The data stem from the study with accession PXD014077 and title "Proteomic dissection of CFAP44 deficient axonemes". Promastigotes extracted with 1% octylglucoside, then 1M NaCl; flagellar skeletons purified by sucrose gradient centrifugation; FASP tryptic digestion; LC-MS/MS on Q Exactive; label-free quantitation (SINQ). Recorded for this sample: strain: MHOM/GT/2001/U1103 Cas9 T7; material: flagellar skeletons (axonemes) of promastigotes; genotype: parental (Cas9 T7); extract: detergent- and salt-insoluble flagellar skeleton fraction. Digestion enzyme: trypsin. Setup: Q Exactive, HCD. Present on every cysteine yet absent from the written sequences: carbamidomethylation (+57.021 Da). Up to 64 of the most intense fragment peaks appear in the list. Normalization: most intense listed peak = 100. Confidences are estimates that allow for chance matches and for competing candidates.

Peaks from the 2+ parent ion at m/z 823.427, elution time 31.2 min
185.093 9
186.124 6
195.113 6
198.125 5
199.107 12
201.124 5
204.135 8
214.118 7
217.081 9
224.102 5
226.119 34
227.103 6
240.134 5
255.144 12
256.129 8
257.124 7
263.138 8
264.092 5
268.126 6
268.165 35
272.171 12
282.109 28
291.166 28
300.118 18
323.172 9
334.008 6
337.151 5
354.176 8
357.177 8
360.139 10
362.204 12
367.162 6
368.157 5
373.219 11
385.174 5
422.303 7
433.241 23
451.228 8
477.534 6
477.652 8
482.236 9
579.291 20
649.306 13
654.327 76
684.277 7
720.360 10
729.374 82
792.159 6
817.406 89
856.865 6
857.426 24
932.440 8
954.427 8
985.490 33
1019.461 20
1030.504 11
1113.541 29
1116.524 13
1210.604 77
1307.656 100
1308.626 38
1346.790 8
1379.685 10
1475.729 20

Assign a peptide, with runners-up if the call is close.
AVPAPPQQQPQMTPR (secure)

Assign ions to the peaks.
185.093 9 unknown
186.124 6 unknown
195.113 6 internal PP
198.125 5 internal PQ-CO
199.107 12 internal TP
201.124 5 unknown
204.135 8 unknown
214.118 7 unknown
217.081 9 unknown
224.102 5 unknown
226.119 34 internal PQ
227.103 6 unknown
240.134 5 unknown
255.144 12 y2-NH3
256.129 8 unknown
257.124 7 internal QQ
263.138 8 unknown
264.092 5 unknown
268.126 6 unknown
268.165 35 b3
272.171 12 y2
282.109 28 unknown
291.166 28 unknown
300.118 18 unknown
323.172 9 internal PPQ
334.008 6 unknown
337.151 5 unknown
354.176 8 internal PQQ
357.177 8 unknown
360.139 10 unknown
362.204 12 unknown
367.162 6 unknown
368.157 5 unknown
373.219 11 y3
385.174 5 unknown
422.303 7 unknown
433.241 23 unknown
451.228 8 internal PPQQ
477.534 6 unknown
477.652 8 unknown
482.236 9 internal PQQQ
579.291 20 internal PPQQQ
649.306 13 unknown
654.327 76 y11²⁺
684.277 7 unknown
720.360 10 unknown
729.374 82 y6
792.159 6 unknown
817.406 89 unknown
856.865 6 unknown
857.426 24 y7
932.440 8 unknown
954.427 8 unknown
985.490 33 y8
1019.461 20 unknown
1030.504 11 unknown
1113.541 29 y9
1116.524 13 unknown
1210.604 77 y10
1307.656 100 y11
1308.626 38 unknown
1346.790 8 unknown
1379.685 10 unknown
1475.729 20 y13

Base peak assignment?
The ion at m/z 1307.656 is y11, corresponding to the last 11 residues (PPQQQPQMTPR), charge 1+.

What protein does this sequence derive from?
Uncharacterized protein (LMXM_05_0730, E9AKH9), residues 121 to 135.

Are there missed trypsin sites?
None.

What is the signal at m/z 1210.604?
At m/z 1210.604 the ion is y10, which denotes the last 10 residues (PQQQPQMTPR), charge 1+.